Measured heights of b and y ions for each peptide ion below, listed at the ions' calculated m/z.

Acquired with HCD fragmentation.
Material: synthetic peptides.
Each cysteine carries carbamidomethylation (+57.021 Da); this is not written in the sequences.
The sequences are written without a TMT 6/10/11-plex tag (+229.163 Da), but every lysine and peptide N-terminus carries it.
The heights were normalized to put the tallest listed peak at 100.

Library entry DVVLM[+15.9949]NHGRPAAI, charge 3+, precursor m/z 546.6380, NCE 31
ion 132.102: 22 y1+
ion 203.139: 6 y2+
ion 345.197: 6 b1+
ion 361.209: 44 y7++
ion 371.229: 17 y4+
ion 418.230: 22 y8++
ion 444.266: 17 b2+
ion 491.748: 17 y9++
ion 527.781: 22 b7++
ion 543.334: 78 b3+
ion 548.290: 11 y10++
ion 584.352: 100 y6+
ion 634.343: 22 b9++
ion 656.418: 56 b4+
ion 718.388: 11 b11++
ion 721.410: 28 y7+
ion 753.906: 22 b12++
ion 803.453: 11 b5+
ion 835.453: 28 y8+
ion 917.496: 11 b6+

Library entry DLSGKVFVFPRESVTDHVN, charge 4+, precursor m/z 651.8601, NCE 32
ion 133.061: 4 y1+
ion 232.129: 8 y2+
ion 369.188: 2 y3+
ion 529.834: 2 b6++
ion 603.368: 4 b7++
ion 652.903: 4 b8++
ion 707.742: 4 b15+++
ion 726.437: 4 b9++
ion 746.084: 100 b16+++
ion 791.770: 23 b17+++

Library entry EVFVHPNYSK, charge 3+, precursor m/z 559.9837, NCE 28
ion 359.213: 2 b1+
ion 376.276: 6 y1+
ion 419.237: 100 y5++
ion 421.242: 28 b5++
ion 458.281: 3 b2+
ion 463.308: 18 y2+
ion 469.768: 2 b6++
ion 487.766: 5 y6++
ion 526.790: 12 b7++
ion 605.350: 10 b3+
ion 608.322: 6 b8++
ion 626.371: 21 y3+
ion 704.418: 39 b4+
ion 740.414: 13 y4+
ion 837.467: 30 y5+
ion 841.477: 46 b5+

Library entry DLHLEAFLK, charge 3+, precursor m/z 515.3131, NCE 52
ion 298.174: 16 b3++
ion 345.197: 100 b1+
ion 354.716: 1 b4++
ion 376.276: 21 y1+
ion 419.237: 2 b5++
ion 458.281: 71 b2+
ion 489.360: 12 y2+
ion 595.340: 21 b3+
ion 636.428: 3 y3+
ion 707.465: 2 y4+
ion 708.424: 1 b4+

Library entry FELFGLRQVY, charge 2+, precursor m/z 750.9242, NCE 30
ion 182.081: 12 y1+
ion 281.150: 8 y2+
ion 377.239: 35 b1+
ion 409.208: 5 y3+
ion 506.281: 64 b2+
ion 546.824: 99 b7++
ion 565.309: 12 y4+
ion 610.853: 58 b8++
ion 619.365: 34 b3+
ion 660.387: 100 b9++
ion 735.415: 24 y6+
ion 766.434: 40 b4+
ion 823.455: 39 b5+
ion 882.483: 24 y7+
ion 936.539: 31 b6+
ion 995.567: 39 y8+
ion 1124.610: 32 y9+

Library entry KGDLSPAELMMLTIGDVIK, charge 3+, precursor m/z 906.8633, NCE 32
ion 376.276: 29 y1+
ion 380.242: 10 b3++
ion 380.742: 2 y5++
ion 480.300: 6 b5++
ion 489.360: 27 y2+
ion 528.826: 2 b6++
ion 564.345: 8 b7++
ion 587.428: 3 b1+
ion 588.428: 20 y3+
ion 628.866: 54 b8++
ion 685.408: 100 b9++
ion 703.455: 17 y4+
ion 750.928: 99 b10++
ion 759.477: 7 b3+
ion 760.477: 82 y5+
ion 816.449: 73 b11++
ion 872.991: 41 b12++
ion 873.561: 32 y6+
ion 923.515: 19 b13++
ion 924.015: 13 y15++
ion 959.593: 7 b5+
ion 974.608: 31 y7+
ion 980.557: 2 y16++
ion 1008.567: 3 b15++
ion 1066.081: 4 b16++
ion 1066.581: 5 y18++
ion 1087.692: 14 y8+
ion 1115.615: 2 b17++
ion 1218.733: 6 y9+
ion 1256.725: 3 b8+
ion 1349.773: 3 y10+

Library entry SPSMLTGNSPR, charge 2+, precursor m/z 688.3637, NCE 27
ion 175.119: 11 y1+
ion 272.172: 14 y2+
ion 317.202: 100 b1+
ion 359.204: 4 y3+
ion 501.287: 4 b3+
ion 530.268: 12 y5+
ion 631.316: 12 y6+
ion 632.328: 15 b4+
ion 744.400: 7 y7+
ion 745.412: 17 b5+
ion 846.459: 6 b6+
ion 875.440: 4 y8+
ion 1017.524: 8 b8+
ion 1059.525: 65 y10+
ion 1104.556: 12 b9+

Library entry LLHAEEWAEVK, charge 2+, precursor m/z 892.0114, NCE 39
ion 343.254: 100 b1+
ion 376.276: 53 y1+
ion 456.338: 68 b2+
ion 461.763: 5 b6++
ion 475.344: 34 y2+
ion 593.397: 40 b3+
ion 604.387: 19 y3+
ion 654.843: 3 b9++
ion 664.434: 18 b4+
ion 675.424: 23 y4+
ion 793.477: 16 b5+
ion 861.503: 20 y5+
ion 922.520: 23 b6+
ion 990.546: 12 y6+
ion 1108.599: 8 b7+
ion 1119.588: 13 y7+
ion 1179.636: 6 b8+
ion 1190.625: 20 y8+
ion 1308.679: 8 b9+
ion 1327.684: 10 y9+
ion 1407.747: 5 b10+
ion 1440.768: 6 y10+

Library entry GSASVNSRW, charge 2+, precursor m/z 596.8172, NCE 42
ion 205.097: 9 y1+
ion 287.192: 9 b1+
ion 361.198: 4 y2+
ion 374.224: 12 b2+
ion 445.261: 28 b3+
ion 448.230: 7 y3+
ion 494.772: 19 b8++
ion 532.293: 100 b4+
ion 562.273: 8 y4+
ion 631.361: 44 b5+
ion 661.342: 4 y5+
ion 745.404: 37 b6+
ion 748.374: 6 y6+
ion 819.411: 8 y7+
ion 832.436: 21 b7+
ion 906.443: 8 y8+

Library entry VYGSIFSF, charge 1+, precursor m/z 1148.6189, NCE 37
ion 166.086: 1 y1+
ion 253.118: 3 y2+
ion 329.239: 66 b1+
ion 492.302: 32 b2+
ion 549.323: 42 b3+
ion 636.355: 100 b4+
ion 749.440: 24 b5+
ion 896.508: 11 b6+
ion 983.540: 3 b7+

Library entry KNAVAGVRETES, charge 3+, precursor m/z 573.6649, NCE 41
ion 106.050: 9 y1+
ion 235.092: 2 y2+
ion 294.218: 20 b1++
ion 336.140: 2 y3+
ion 351.239: 52 b2++
ion 386.758: 74 b3++
ion 436.292: 49 b4++
ion 471.810: 39 b5++
ion 500.321: 100 b6++
ion 549.855: 34 b7++
ion 621.284: 4 y5+
ion 701.471: 3 b2+
ion 777.374: 12 y7+
ion 848.411: 27 y8+
ion 871.577: 4 b4+
ion 947.479: 12 y9+
ion 999.635: 2 b6+
ion 1018.516: 9 y10+
ion 1098.703: 1 b7+
ion 1132.559: 12 y11+

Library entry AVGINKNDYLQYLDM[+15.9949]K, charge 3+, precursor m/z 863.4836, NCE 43
ion 301.207: 75 b1+
ion 376.276: 44 y1+
ion 400.276: 36 b2+
ion 457.297: 41 b3+
ion 521.345: 5 b6++
ion 523.311: 5 y2+
ion 570.381: 17 b4+
ion 578.366: 8 b7++
ion 635.880: 100 b8++
ion 684.424: 11 b5+
ion 717.411: 23 b9++
ion 751.422: 3 y4+
ion 773.953: 16 b10++
ion 837.983: 17 b11++
ion 919.514: 4 b12++
ion 1033.570: 2 b14++
ion 1270.752: 5 b8+

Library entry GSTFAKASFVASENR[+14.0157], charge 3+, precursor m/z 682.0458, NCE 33
ion 189.135: 25 y1+
ion 287.192: 3 b1+
ion 303.178: 48 y2+
ion 374.224: 3 b2+
ion 475.271: 3 b3+
ion 519.252: 3 y4+
ion 525.821: 21 b6++
ion 561.340: 20 b7++
ion 590.289: 9 y5+
ion 604.856: 20 b8++
ion 622.340: 4 b4+
ion 676.380: 100 y10++
ion 678.390: 32 b9++
ion 689.358: 8 y6+
ion 693.377: 5 b5+
ion 711.899: 5 y11++
ion 727.924: 27 b10++
ion 763.443: 18 b11++
ion 785.433: 4 y12++
ion 806.959: 8 b12++
ion 835.957: 4 y13++
ion 836.426: 7 y7+
ion 871.480: 37 b13++
ion 879.473: 3 y14++
ion 923.458: 8 y8+
ion 928.501: 18 b14++
ion 994.495: 8 y9+

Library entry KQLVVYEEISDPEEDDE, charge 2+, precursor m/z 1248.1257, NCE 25
ion 507.157: 2 y4+
ion 587.428: 2 b1+
ion 715.487: 2 b2+
ion 724.432: 11 b8++
ion 733.252: 85 y6+
ion 780.974: 15 b9++
ion 824.490: 8 b10++
ion 828.571: 3 b3+
ion 848.279: 13 y7+
ion 882.003: 100 b11++
ion 927.639: 11 b4+
ion 930.530: 3 b12++
ion 935.311: 15 y8+
ion 995.051: 18 b13++
ion 1026.708: 18 b5+
ion 1048.395: 6 y9+
ion 1059.572: 22 b14++
ion 1117.086: 35 b15++
ion 1174.599: 38 b16++
ion 1189.771: 9 b6+
ion 1306.480: 3 y11+
ion 1318.813: 8 b7+
ion 1447.856: 7 b8+
ion 1469.544: 4 y12+
ion 1560.940: 12 b9+
ion 1568.612: 2 y13+
ion 1647.972: 6 b10+
ion 1762.999: 26 b11+